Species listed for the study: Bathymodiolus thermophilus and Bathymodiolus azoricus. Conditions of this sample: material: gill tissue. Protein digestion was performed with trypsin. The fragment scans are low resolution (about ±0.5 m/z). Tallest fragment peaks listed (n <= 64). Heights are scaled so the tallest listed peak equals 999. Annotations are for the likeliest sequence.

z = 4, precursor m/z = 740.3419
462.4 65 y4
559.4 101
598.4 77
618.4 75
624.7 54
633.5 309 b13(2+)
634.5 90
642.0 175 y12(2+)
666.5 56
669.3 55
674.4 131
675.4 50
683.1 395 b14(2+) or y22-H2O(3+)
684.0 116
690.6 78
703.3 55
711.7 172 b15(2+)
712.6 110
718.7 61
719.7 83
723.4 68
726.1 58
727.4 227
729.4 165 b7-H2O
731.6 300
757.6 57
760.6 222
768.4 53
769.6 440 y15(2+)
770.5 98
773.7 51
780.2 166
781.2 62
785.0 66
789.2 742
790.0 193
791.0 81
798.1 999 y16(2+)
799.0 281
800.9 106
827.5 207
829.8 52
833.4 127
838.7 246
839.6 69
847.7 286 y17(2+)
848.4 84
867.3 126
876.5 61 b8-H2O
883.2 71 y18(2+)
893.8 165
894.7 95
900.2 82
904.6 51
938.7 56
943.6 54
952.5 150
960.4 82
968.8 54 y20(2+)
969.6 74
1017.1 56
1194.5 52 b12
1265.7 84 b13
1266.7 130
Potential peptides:
  MMTVNGLFGAGDAVGGTPHAFSSGSFTEGR, probability 90%
Mods: none
Molecular formula: C127H192N36O42S2
Precursor mass error: -1.7 ppm
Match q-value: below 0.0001
Neutral mass: 2957.338 Da
Order taken from the database: M1-A10, G11-D12, G16-P18, H19-F26, T27-R30